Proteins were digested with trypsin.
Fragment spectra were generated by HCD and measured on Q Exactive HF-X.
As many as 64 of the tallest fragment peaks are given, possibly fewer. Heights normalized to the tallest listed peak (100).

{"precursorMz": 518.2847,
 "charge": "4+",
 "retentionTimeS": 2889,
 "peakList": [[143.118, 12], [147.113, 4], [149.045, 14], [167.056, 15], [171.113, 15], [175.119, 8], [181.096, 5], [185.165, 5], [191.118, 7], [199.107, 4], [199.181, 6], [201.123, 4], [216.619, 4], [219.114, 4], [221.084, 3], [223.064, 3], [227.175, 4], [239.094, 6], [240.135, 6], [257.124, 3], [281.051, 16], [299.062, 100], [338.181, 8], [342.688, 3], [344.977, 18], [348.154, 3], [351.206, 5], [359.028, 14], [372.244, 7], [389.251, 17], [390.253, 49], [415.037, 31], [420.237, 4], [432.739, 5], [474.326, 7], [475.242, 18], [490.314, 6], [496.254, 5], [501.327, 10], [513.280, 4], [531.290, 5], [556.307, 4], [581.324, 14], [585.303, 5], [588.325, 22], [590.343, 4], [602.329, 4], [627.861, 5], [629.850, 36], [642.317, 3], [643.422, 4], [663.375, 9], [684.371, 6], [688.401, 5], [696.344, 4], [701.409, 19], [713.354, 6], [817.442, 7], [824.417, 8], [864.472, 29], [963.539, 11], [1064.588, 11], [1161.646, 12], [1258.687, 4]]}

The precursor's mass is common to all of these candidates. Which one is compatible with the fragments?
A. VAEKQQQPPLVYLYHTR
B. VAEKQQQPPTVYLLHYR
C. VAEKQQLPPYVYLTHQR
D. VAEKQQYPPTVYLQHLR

B, VAEKQQQPPTVYLLHYR.

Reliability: very strong, 99%
Interpreted peaks:
143.12 a2
171.11 b2
175.12 y1
338.18 y2
342.69 b6 2+
351.21 y5 2+
420.24 y10 3+
432.74 y6 2+
475.24 y3
513.28 internal-KQQQ
556.31 b5
581.32 y9 2+
588.33 y4
629.85 y10 2+
684.37 b6
701.41 y5
864.47 y6
963.54 y7
1064.59 y8
1161.65 y9
1258.69 y10